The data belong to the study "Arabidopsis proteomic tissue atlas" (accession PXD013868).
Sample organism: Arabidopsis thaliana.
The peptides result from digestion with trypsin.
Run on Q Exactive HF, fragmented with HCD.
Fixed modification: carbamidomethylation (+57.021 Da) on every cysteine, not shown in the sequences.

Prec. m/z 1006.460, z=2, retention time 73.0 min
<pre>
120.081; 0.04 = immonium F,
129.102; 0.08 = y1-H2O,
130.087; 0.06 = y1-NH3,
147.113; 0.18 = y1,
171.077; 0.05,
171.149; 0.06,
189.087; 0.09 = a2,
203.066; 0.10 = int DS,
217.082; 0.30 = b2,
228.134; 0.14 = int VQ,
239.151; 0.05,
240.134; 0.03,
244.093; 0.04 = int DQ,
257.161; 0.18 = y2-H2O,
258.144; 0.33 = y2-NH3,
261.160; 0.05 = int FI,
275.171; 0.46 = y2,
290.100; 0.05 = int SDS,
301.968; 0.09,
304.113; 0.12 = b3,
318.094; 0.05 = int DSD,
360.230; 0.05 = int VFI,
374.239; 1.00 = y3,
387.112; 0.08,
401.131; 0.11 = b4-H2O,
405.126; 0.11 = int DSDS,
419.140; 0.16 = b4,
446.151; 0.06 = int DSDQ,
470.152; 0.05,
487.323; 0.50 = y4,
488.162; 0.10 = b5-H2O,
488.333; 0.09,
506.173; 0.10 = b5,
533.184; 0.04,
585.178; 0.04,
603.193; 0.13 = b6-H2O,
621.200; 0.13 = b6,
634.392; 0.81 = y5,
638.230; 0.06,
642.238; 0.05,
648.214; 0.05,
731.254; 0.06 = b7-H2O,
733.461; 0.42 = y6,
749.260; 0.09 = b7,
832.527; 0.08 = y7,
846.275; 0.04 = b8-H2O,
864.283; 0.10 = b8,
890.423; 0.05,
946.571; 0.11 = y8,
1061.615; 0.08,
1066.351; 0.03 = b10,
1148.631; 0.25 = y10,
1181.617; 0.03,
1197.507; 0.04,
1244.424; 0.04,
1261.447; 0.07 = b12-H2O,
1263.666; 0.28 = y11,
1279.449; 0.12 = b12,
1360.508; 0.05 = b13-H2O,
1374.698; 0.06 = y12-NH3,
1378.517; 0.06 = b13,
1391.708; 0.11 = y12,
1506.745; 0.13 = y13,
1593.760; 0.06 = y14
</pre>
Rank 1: TDSDSDQDSDNVVFIVQK (prob. 99%)
Modifications: none; Theoretical neutral mass: 2010.9018 Da; Share of listed intensity explained: 89%; Bond coverage: 15 of 17; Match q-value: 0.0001; Neutral mass: 2010.905 Da; Residues whose order the peaks leave open: T1-D2, S9-D10